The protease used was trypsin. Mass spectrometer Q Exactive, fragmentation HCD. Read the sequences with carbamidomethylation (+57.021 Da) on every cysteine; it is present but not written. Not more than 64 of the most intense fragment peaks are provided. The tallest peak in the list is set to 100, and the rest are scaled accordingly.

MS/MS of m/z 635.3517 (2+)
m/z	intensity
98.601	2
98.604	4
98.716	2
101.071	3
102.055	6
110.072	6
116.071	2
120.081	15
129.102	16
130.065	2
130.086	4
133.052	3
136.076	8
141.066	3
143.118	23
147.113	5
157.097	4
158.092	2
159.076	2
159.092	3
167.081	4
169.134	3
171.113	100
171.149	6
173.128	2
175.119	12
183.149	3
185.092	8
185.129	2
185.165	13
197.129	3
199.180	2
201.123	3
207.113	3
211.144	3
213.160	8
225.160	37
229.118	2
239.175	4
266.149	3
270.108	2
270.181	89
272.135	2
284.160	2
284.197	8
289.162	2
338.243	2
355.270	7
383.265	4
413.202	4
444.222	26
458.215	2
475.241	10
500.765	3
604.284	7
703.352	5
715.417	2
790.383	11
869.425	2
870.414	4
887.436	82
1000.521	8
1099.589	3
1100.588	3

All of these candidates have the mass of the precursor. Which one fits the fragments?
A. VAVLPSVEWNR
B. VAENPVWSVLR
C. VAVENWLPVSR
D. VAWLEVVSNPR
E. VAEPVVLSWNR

A, sequence VAVLPSVEWNR. The number of matched b and y ions is 14 for A, 3 for B, 6 for C, 3 for D and 5 for E.

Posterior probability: 99%
Fragment matches:
| m/z | ion |
|---|---|
| 175.119 | y(1)+ |
| 289.162 | y(2)+ |
| 475.241 | y(3)+ |
| 604.284 | y(4)+ |
| 703.352 | y(5)+ |
| 790.383 | y(6)+ |
| 887.436 | y(7)+ |
| 444.222 | y(7)++ |
| 1000.521 | y(8)+ |
| 500.765 | y(8)++ |
| 1099.589 | y(9)+ |
| 171.113 | b(2)+ |
| 270.181 | b(3)+ |
| 383.265 | b(4)+ |
| 158.092 | y(1)-NH3+ |
| 272.135 | y(2)-NH3+ |
| 458.215 | y(3)-NH3+ |
| 869.425 | y(7)-H2O+ |
| 870.414 | y(7)-NH3+ |
| 143.118 | a(2)+ |
| 355.270 | a(4)+ |
| 157.097 | int. PS-CO |
| 167.081 | int. PS-H2O |
| 183.149 | int. LP-CO |
| 185.092 | int. PS |
| 185.165 | int. VL-CO |
| 201.123 | int. VE-CO |
| 211.144 | int. LP |
| 213.160 | int. VL |
| 229.118 | int. VE |
| 266.149 | int. PSV-H2O |
| 284.160 | int. PSV |
| 284.197 | int. AVL |
| 413.202 | int. PSVE |
| 102.055 | imm E |
| 159.092 | imm W |
| 1100.588 | y(9)+ isotope |